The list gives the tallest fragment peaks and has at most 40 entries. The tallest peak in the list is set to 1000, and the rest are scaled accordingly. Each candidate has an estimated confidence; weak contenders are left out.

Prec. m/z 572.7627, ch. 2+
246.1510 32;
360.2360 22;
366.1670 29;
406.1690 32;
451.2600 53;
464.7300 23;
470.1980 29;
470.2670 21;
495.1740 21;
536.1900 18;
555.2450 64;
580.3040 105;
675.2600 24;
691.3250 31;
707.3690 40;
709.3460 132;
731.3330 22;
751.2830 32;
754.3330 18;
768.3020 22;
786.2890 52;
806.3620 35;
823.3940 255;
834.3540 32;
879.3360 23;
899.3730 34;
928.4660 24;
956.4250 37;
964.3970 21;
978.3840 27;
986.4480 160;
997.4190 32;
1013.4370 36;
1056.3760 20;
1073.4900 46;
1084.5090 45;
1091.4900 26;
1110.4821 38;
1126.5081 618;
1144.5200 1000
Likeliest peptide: ASYNEEYLR, probability 99%
Calculated mass: 1143.5197 Da | Precursor mass error: -7.7 ppm | Backbone bonds with an ion: 6 of 8 | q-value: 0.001 | Source protein: 1,3-beta-glucanosyltransferase (PDIGIT_LOCUS2756, A0A9W4U6I7) | Observed mass: 1143.511 Da | Order not shown by the fragments: Y7-R9
Assigned peaks: y3 at 451.2600, y4 at 580.3040, y5-H2O at 691.3250, y5 at 709.3460, y6-NH3 at 806.3620, y6 at 823.3940, y7 at 986.4480, y8 at 1073.4900, prec at 1144.5200

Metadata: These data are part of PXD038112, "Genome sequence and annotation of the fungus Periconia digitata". The sample under study is from Periconia digitata. Conditions of this sample: strain: Y3 (CNCM I-4278); material: mycelium. The protein sample was treated with trypsin for digestion. Note that the instrument was timsTOF Pro.